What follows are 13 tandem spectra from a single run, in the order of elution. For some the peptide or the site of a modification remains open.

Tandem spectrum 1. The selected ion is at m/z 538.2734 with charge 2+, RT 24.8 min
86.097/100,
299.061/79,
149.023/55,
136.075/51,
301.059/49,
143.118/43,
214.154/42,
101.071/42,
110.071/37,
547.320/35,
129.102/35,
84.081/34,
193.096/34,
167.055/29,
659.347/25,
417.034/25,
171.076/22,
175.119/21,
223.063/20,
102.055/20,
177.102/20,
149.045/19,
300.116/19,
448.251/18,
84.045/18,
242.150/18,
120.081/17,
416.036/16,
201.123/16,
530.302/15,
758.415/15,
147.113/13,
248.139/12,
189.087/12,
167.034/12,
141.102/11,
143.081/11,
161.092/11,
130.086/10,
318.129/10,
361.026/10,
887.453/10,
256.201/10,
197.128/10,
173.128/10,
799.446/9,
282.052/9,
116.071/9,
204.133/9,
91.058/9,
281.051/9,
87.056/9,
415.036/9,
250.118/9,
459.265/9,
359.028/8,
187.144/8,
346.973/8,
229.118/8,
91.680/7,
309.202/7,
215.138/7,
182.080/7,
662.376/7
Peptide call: STEVEAAVNR - 90%
Calculated mass: 1074.5306 Da
Bonds covered: 6 of 9
Fragment matches:
84.045 → immonium E-H2O
87.056 → immonium N
102.055 → immonium E
161.092 → a2
171.076 → b2-H2O
175.119 → y1
189.087 → b2
300.116 → b3-H2O
318.129 → b3
459.265 → y4
530.302 → y5
659.347 → y6
758.415 → y7
887.453 → y8

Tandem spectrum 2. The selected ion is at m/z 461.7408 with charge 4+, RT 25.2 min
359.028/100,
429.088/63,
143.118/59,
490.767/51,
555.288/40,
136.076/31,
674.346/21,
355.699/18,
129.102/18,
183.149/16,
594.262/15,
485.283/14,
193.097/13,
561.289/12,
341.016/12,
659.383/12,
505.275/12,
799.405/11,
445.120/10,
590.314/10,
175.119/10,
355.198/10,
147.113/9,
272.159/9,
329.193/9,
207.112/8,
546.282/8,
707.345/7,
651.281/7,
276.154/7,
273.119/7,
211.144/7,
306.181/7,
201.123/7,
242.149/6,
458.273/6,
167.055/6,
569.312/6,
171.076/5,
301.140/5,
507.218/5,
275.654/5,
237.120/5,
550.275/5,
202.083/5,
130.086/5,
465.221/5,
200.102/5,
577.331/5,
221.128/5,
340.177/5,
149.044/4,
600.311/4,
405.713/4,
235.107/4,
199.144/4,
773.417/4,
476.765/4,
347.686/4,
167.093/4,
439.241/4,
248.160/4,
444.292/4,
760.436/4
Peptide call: GQHAAEIQPLAQSH[+57.0215]ATK - 40%
Fragment matches:
129.102 → y1-H2O
130.086 → y1-NH3
147.113 → y1
248.160 → y2
465.221 → b5
505.275 → y9 2+
550.275 → b11-NH3 2+
594.262 → b6
600.311 → y5
707.345 → b7
799.405 → y7

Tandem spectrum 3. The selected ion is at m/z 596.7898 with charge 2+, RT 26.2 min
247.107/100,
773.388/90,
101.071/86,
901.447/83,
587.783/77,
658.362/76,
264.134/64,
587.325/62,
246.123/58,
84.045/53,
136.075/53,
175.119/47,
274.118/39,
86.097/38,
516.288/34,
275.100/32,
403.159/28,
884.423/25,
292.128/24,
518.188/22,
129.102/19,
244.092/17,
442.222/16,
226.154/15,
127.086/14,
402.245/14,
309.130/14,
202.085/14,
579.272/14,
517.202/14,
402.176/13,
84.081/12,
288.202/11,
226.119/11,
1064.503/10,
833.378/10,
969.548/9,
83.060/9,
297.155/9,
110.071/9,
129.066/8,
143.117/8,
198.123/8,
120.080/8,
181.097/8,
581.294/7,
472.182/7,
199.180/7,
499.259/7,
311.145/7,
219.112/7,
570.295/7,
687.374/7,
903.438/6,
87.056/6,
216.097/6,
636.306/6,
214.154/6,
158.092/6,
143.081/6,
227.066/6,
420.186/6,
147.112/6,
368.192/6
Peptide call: QYQDAANNLR - 99%
Calculated mass: 1191.5632 Da
Bonds covered: 9 of 9
Fragment matches:
84.045 → immonium Q-NH3
86.097 → immonium L/I
87.056 → immonium N
101.071 → a1
136.075 → immonium Y
143.081 → internal-AA
158.092 → y1-NH3
175.119 → y1
216.097 → internal-QD-CO
244.092 → internal-QD
264.134 → a2
274.118 → b2-H2O
275.100 → b2-NH3
288.202 → y2
292.128 → b2
402.176 → b3-H2O
402.245 → y3
403.159 → b3-NH3
420.186 → b3
442.222 → y8-H2O 2+
499.259 → y4-NH3
516.288 → y4
517.202 → b4-H2O
518.188 → b4-NH3
570.295 → y5-NH3
587.325 → y5
587.783 → precursor-H2O 2+
658.362 → y6
773.388 → y7
884.423 → y8-NH3
901.447 → y8
1064.503 → y9

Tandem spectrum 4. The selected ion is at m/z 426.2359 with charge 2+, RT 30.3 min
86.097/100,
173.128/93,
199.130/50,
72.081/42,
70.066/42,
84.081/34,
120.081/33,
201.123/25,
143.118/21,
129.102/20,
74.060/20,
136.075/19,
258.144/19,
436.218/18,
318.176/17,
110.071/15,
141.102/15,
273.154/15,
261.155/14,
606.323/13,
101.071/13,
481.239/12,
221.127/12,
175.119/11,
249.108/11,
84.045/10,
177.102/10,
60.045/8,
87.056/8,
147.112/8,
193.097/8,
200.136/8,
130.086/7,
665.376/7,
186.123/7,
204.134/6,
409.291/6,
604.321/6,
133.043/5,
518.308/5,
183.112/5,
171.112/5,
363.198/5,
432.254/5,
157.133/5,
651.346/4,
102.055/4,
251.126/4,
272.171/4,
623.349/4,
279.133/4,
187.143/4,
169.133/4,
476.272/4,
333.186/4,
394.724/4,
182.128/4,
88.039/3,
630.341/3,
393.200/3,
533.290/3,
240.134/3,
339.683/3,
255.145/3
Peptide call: SLGLYGKN - 60% / SLYNLGGK - 10%
Fragment matches under the best match:
60.045 → a1
84.081 → immonium K-NH3
86.097 → immonium L/I
87.056 → immonium N
136.075 → immonium Y
173.128 → a2
183.112 → b2-H2O
201.123 → b2
240.134 → b3-H2O
258.144 → b3
261.155 → y2
318.176 → y3
481.239 → y4
651.346 → y6

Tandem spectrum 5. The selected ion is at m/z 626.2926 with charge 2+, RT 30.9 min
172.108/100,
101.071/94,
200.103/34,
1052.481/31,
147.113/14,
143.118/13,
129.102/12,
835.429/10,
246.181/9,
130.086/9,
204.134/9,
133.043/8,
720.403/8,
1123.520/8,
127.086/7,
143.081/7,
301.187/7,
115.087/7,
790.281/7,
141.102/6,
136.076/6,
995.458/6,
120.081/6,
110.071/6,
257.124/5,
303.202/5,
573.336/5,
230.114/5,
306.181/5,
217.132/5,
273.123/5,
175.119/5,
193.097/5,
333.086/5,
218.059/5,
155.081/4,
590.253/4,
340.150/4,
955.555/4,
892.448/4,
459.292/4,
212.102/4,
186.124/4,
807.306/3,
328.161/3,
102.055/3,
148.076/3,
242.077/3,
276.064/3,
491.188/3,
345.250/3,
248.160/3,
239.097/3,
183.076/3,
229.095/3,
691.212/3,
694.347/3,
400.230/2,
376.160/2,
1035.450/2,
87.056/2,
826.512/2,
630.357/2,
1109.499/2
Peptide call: [+57.0215]-AAGC[+57.0215]DFNNVVK - 80%
Fragment matches:
87.056 → immonium N
101.071 → a1
120.081 → immonium F
129.102 → y1-H2O
130.086 → y1-NH3
133.043 → immonium C(cam)
147.113 → y1
172.108 → a2
200.103 → b2
218.059 → internal-GC[+57.0215]
229.095 → internal-NN
246.181 → y2
257.124 → b3
276.064 → internal-C[+57.0215]D
328.161 → internal-NNV
333.086 → internal-GC[+57.0215]D
345.250 → y3
376.160 → internal-FNN
459.292 → y4
491.188 → internal-DFNN
573.336 → y5
720.403 → y6
835.429 → y7
995.458 → y8
1035.450 → y9-NH3
1052.481 → y9
1123.520 → y10

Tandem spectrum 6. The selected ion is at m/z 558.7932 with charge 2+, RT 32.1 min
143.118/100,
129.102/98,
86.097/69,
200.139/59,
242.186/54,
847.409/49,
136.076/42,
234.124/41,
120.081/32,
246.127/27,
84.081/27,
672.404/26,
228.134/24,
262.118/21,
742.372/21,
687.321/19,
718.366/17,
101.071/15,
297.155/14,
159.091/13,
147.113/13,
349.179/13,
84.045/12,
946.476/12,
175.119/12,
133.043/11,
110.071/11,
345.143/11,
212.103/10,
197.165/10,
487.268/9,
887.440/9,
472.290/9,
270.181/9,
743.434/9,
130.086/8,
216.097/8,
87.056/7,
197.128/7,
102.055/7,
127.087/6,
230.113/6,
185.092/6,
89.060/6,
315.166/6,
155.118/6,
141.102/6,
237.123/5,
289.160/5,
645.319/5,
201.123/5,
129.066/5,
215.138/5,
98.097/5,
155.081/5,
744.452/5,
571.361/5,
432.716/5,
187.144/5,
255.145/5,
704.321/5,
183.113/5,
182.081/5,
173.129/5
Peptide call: [+57.0215]-LVEGC[+57.0215]LVGGR - 50%
Fragment matches:
84.045 → immonium E-H2O
86.097 → immonium L/I
102.055 → immonium E
133.043 → immonium C(cam)
143.118 → a1
175.119 → y1
242.186 → a2
270.181 → b2
289.160 → y3
718.366 → y7
847.409 → y8
946.476 → y9

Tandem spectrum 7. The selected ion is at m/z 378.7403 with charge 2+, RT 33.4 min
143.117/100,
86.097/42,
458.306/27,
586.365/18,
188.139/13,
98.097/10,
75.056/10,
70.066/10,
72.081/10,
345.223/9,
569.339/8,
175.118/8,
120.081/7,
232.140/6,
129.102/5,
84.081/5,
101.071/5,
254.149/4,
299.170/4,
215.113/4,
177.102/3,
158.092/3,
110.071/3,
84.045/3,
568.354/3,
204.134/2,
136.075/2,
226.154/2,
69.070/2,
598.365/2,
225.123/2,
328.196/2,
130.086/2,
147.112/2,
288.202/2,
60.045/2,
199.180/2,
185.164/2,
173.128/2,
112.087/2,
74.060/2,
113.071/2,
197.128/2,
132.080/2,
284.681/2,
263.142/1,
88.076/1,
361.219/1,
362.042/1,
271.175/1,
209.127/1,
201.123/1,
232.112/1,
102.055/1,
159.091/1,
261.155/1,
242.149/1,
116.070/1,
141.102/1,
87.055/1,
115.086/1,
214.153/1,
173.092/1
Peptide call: AVQAVLR - 60%
Fragment matches:
72.081 → immonium V
84.045 → immonium Q-NH3
86.097 → immonium L/I
101.071 → immonium Q
112.087 → immonium R-NH3
143.117 → a2
158.092 → y1-NH3
175.118 → y1
271.175 → a3
288.202 → y2
299.170 → b3
458.306 → y4
569.339 → y5-NH3
586.365 → y5

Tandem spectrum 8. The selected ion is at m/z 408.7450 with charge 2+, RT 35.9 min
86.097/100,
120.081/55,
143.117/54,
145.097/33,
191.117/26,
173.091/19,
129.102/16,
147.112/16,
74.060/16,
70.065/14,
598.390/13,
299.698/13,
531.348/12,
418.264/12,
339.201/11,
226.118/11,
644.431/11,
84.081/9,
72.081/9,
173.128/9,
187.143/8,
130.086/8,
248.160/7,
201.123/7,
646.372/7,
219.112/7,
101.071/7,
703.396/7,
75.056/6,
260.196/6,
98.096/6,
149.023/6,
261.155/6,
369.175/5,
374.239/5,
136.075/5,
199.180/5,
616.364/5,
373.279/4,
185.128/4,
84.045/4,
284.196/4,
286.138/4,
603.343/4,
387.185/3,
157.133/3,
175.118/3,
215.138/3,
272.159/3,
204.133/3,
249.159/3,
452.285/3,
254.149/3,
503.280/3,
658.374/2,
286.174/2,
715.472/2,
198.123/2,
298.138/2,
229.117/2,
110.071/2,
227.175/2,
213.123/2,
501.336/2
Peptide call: LSLELGGK - 85%
Calculated mass: 815.4753 Da
Bonds covered: 7 of 7
Fragment matches:
84.045 → immonium E-H2O
84.081 → immonium K-NH3
86.097 → immonium L/I
129.102 → y1-H2O
130.086 → y1-NH3
147.112 → y1
173.128 → a2
201.123 → b2
204.133 → y2
261.155 → y3
374.239 → y4
503.280 → y5
616.364 → y6
703.396 → y7

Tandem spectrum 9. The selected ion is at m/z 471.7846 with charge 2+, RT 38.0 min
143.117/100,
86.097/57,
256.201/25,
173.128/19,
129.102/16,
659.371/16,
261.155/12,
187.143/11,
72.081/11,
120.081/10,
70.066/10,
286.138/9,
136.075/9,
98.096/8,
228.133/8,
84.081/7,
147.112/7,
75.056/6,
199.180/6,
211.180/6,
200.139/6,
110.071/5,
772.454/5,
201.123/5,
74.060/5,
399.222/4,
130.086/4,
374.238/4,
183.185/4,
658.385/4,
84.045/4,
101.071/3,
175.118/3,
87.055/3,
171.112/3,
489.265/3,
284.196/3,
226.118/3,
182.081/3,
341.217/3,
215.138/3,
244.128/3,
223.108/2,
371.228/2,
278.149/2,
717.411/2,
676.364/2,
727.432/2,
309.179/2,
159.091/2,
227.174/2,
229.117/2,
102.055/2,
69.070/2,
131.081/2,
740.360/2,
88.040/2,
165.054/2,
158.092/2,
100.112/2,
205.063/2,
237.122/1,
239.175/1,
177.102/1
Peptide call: [+57.0215]-IIGIDINK - 90%
Calculated mass: 941.5546 Da
Bonds covered: 7 of 7
Fragment matches:
84.081 → immonium K-NH3
86.097 → immonium L/I
87.055 → immonium N
88.040 → immonium D
129.102 → y1-H2O
130.086 → y1-NH3
143.117 → a1
147.112 → y1
171.112 → b1
200.139 → internal-IN-CO
201.123 → internal-ID-CO
228.133 → internal-IN
229.117 → internal-ID
244.128 → y2-NH3
256.201 → a2
261.155 → y2
284.196 → b2
286.138 → internal-GID
341.217 → b3
374.238 → y3
399.222 → internal-IGID
489.265 → y4
659.371 → y6
772.454 → y7

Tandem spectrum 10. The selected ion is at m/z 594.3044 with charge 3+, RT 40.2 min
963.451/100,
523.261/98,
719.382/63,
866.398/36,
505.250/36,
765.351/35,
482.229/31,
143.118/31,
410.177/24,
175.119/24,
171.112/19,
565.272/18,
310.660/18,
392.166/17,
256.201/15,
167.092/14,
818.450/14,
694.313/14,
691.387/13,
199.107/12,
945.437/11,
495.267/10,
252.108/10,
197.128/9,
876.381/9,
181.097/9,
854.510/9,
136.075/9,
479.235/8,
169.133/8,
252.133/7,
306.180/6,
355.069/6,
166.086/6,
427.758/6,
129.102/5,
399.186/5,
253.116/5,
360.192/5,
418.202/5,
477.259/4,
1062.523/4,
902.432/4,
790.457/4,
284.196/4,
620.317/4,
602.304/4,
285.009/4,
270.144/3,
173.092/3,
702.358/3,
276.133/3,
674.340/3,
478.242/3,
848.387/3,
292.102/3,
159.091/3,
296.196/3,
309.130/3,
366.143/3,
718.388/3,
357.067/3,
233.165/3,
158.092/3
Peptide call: [+57.0215]-HGGTIPVVPTAEFQDR - 60% / H[+57.0215]GGTIPVVPTAEFQDR - 10%
Fragment matches under the best match:
158.092 → y1-NH3
167.092 → a1
169.133 → internal-PV-CO
171.112 → internal-PT-CO
173.092 → internal-TA
175.119 → y1
181.097 → internal-PT-H2O
197.128 → internal-PV
199.107 → internal-PT
252.108 → b2
252.133 → internal-PTA-H2O
270.144 → internal-PTA
276.133 → internal-FQ
296.196 → internal-PVV
309.130 → b3
310.660 → b6 2+
360.192 → b7 2+
392.166 → b4-H2O
399.186 → internal-PTAE
410.177 → b4
418.202 → y3
482.229 → y8 2+
495.267 → a5
505.250 → b5-H2O
523.261 → b5
565.272 → y4
602.304 → b6-H2O
620.317 → b6
691.387 → a7
694.313 → y5
719.382 → b7
765.351 → y6
790.457 → a8
818.450 → b8
848.387 → y7-H2O
866.398 → y7
945.437 → y8-H2O
963.451 → y8
1062.523 → y9

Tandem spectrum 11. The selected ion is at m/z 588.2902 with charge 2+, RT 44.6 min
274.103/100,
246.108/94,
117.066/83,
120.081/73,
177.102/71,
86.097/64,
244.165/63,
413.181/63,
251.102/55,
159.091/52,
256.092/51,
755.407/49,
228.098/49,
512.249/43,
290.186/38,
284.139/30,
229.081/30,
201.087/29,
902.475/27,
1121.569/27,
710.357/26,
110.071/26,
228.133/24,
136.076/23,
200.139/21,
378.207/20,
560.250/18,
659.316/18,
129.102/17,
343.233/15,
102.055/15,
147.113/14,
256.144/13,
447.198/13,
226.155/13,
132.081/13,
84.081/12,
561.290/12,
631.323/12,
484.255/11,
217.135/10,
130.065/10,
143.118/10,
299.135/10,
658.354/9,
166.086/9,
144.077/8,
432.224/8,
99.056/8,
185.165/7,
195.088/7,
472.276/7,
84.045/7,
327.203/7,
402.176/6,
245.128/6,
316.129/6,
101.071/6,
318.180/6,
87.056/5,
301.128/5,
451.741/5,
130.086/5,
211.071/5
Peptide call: [+57.0215]-SEFPWEVPK - 70%
Fragment matches:
84.045 → immonium E-H2O
84.081 → immonium K-NH3
102.055 → immonium E
117.066 → a1
120.081 → immonium F
129.102 → y1-H2O
130.086 → y1-NH3
147.113 → y1
159.091 → immonium W
217.135 → internal-FP-CO
226.155 → y2-H2O
244.165 → y2
245.128 → internal-FP
246.108 → a2
256.092 → b2-H2O
256.144 → internal-PW-CO
274.103 → b2
284.139 → internal-PW
316.129 → internal-WE
343.233 → y3
378.207 → y6 2+
413.181 → internal-PWE
451.741 → y7 2+
472.276 → y4
512.249 → internal-PWEV
560.250 → internal-EFPW
658.354 → y5
755.407 → y6
902.475 → y7

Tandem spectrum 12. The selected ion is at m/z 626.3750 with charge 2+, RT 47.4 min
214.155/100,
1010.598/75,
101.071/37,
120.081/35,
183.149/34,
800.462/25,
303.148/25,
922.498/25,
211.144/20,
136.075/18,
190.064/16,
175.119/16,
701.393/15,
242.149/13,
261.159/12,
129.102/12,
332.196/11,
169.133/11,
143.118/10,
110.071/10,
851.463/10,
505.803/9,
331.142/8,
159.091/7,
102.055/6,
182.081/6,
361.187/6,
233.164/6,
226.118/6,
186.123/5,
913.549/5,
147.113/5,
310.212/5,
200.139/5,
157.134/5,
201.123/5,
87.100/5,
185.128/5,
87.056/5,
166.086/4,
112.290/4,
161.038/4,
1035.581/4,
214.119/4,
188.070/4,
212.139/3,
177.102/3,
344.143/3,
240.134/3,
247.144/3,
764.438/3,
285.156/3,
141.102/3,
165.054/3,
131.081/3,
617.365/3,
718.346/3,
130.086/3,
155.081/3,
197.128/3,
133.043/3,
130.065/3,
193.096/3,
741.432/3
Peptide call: [+57.0215]-AIPIVGQVLER - 65%
Fragment matches:
101.071 → a1
102.055 → immonium E
175.119 → y1
183.149 → internal-IP-CO
211.144 → internal-IP
214.155 → a2
242.149 → b2
285.156 → internal-VGQ
310.212 → internal-PIV
505.803 → y9 2+
617.365 → precursor-H2O 2+
701.393 → y6
800.462 → y7
913.549 → y8
1010.598 → y9

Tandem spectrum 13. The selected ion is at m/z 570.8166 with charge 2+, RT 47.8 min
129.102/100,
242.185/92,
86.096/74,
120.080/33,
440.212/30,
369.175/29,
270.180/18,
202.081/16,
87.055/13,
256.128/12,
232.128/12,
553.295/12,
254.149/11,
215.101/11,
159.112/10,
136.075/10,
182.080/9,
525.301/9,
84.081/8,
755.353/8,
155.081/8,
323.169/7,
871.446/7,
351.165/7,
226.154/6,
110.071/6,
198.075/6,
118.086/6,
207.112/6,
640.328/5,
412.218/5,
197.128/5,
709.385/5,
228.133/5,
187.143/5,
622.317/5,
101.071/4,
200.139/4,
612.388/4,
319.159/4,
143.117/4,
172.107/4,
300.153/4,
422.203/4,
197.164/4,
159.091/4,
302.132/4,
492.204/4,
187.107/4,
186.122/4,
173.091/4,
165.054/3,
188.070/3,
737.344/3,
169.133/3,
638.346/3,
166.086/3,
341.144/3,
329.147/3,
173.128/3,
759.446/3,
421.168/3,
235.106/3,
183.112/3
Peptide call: [+57.0215]-VLPGVDALSNV - 70%
Fragment matches:
86.096 → immonium L/I
87.055 → immonium N
118.086 → y1
129.102 → a1
155.081 → internal-PG
202.081 → internal-SN
215.101 → y2-NH3
232.128 → y2
242.185 → a2
254.149 → internal-PGV
270.180 → b2
300.153 → internal-DAL
302.132 → y3-NH3
319.159 → y3
369.175 → internal-PGVD
440.212 → internal-PGVDA
553.295 → internal-PGVDAL
638.346 → b6
709.385 → b7
871.446 → y9

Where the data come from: Protein digestion was performed with trypsin. Fragmentation technique: HCD.